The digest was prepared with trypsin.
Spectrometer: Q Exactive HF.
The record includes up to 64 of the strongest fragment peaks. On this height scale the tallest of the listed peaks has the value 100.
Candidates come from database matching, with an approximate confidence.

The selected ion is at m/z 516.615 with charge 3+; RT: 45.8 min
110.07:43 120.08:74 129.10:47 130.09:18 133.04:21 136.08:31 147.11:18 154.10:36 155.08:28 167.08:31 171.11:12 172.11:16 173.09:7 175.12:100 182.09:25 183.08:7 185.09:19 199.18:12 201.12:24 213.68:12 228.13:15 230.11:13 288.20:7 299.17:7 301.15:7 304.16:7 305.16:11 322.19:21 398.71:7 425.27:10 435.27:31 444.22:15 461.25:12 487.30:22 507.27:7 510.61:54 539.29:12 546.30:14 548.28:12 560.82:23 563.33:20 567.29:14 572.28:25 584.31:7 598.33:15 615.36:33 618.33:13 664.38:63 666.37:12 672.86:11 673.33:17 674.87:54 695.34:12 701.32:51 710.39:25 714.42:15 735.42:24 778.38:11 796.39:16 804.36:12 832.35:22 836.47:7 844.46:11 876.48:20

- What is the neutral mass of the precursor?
  It comes to 1546.823 Da, via (m/z − 1.00728) × 3.

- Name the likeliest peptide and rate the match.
  QALDRQTATQLFR
Assignment confidence: 99%
Could also be: none

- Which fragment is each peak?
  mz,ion
120.08,imm(F)
155.08,int. TA-H2O
172.11,a2
173.09,int. TA
175.12,y1
182.09,b2-H2O
183.08,b2-NH3
230.11,int. QT
305.16,y2-NH3
322.19,y2
398.71,b7-NH3++
435.27,y3
510.61,precursor-H2O+++
546.30,y4-NH3
548.28,b10-H2O++
560.82,y9++
563.33,y4
567.29,b5-NH3
584.31,b5
618.33,y10++
664.38,y5
674.87,y11++
695.34,b6-NH3
710.39,y12++
735.42,y6
796.39,b7-NH3
836.47,y7